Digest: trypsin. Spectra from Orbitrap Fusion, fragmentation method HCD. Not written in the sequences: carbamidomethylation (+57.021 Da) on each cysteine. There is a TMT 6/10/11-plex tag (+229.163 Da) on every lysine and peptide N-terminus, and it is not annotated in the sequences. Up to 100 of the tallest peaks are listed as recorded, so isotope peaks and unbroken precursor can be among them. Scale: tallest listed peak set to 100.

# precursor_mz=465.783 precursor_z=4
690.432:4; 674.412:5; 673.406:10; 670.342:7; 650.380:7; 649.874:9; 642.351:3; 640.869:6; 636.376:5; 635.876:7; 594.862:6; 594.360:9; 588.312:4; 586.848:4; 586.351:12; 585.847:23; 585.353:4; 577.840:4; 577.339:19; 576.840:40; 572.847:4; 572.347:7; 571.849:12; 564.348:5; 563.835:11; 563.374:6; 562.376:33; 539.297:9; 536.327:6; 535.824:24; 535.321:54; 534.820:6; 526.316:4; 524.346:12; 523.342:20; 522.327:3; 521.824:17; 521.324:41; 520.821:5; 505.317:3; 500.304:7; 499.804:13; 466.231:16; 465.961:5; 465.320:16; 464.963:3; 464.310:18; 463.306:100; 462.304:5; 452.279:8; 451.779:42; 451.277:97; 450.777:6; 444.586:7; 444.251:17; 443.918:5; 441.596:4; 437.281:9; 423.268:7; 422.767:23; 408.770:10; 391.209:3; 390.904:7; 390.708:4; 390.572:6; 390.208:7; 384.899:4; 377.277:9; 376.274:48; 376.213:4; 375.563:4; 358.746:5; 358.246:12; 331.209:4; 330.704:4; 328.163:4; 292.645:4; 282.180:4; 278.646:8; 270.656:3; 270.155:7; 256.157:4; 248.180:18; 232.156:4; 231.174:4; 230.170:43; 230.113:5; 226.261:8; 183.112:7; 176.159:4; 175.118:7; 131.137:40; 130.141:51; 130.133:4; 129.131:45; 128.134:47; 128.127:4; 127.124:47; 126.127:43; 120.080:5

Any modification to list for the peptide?
Nope.

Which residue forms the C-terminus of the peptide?
Lysine (K)

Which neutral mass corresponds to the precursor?
1859.103 Da, obtained as 4 × (m/z − 1.00728).

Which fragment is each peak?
{"126.127": "tag reporter", "127.124": "tag reporter", "128.127": "tag reporter", "128.134": "tag reporter", "129.131": "tag reporter", "130.133": "tag reporter", "130.141": "tag reporter", "131.137": "tag reporter", "230.113": "internal TQ", "230.170": "whole tag", "231.174": "whole tag 13C", "232.156": "y(2)^2", "358.246": "b(2)^2", "358.746": "b(2)^2 13C", "376.274": "y(1)", "377.277": "y(1) 13C", "422.767": "b(3)^2", "423.268": "b(3)^2 13C", "451.277": "b(4)^2", "451.779": "b(4)^2 13C", "452.279": "b(4)^2 13C2", "463.306": "y(2)", "464.310": "y(2) 13C", "499.804": "b(5)^2", "500.304": "b(5)^2 13C", "526.316": "b(6)-H2O^2", "535.321": "b(6)^2", "535.824": "b(6)^2 13C", "536.327": "b(6)^2 13C2", "562.376": "y(3)", "576.840": "b(7)-H2O^2", "577.339": "b(7)-H2O^2 13C", "577.840": "b(7)-H2O^2 13C2", "585.847": "b(7)^2", "586.351": "b(7)^2 13C", "586.848": "b(7)^2 13C2", "640.869": "b(8)-H2O^2", "649.874": "b(8)^2", "650.380": "b(8)^2 13C", "673.406": "y(4)-NH3", "674.412": "y(4)-NH3 13C", "690.432": "y(4)"}

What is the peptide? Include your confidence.
KQEGPATQVSK
Confidence in the match: 99%